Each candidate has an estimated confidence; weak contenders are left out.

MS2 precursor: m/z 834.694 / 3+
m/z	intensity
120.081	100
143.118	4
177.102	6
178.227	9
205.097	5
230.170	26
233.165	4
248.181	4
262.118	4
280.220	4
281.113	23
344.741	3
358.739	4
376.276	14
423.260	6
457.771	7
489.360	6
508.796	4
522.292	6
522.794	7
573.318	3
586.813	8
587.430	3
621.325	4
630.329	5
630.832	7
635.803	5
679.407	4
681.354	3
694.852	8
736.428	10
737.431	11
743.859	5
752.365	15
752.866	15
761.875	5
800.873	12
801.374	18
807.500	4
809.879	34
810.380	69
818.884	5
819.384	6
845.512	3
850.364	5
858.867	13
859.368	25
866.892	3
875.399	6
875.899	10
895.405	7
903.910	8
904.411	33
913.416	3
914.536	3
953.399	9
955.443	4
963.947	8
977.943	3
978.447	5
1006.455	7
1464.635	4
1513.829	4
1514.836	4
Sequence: [+229.1629]-K[+229.1629]EES[+79.9663]EESEDDMGFGLFD (99%)
Formula: C98[13C]8H159N20[15N]2O43PS | Protein: Large ribosomal subunit protein P1 (Rplp1, P47955) | Neutral mass: 2501.060 Da | Order taken from the database: S4-E6, S7-D10, M11-L15, F16-D17
Interpreted peaks:
120.08	imm(F)
809.88	b10-H3PO4²⁺
230.17	cleaved tag
859.37	b10²⁺ 13C
281.11	y2
752.87	b9-H3PO4²⁺ 13C
752.37	b9-H3PO4²⁺
858.87	b10²⁺
875.90	b11-H3PO4²⁺ 13C
903.91	b12-H3PO4²⁺
586.81	b6-H3PO4²⁺
694.85	b8-H3PO4²⁺
457.77	b4-H3PO4²⁺
522.79	b5-H3PO4²⁺ 13C
630.83	b7-H3PO4²⁺ 13C
423.26	b3²⁺
875.40	b11-H3PO4²⁺
522.29	b5-H3PO4²⁺
635.80	b6²⁺
630.33	b7-H3PO4²⁺
262.12	internal-GFG
358.74	b2²⁺
845.51	b3
587.43	b1
914.54	b4-H3PO4

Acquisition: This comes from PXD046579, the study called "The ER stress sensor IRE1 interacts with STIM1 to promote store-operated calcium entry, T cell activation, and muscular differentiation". Derived from Mus musculus. Conditions of this sample: strain: mouse embryonic fibroblasts; material: cells; medium: 25 mM glucose medium; extract: Fe-NTA phosphopeptide enrichment; mixed genotypes: IRE1 knockout and IRE1 knockout with IRE1-HA re-expression. Digestion: trypsin. Instrument: Orbitrap Fusion Lumos; fragmentation: HCD.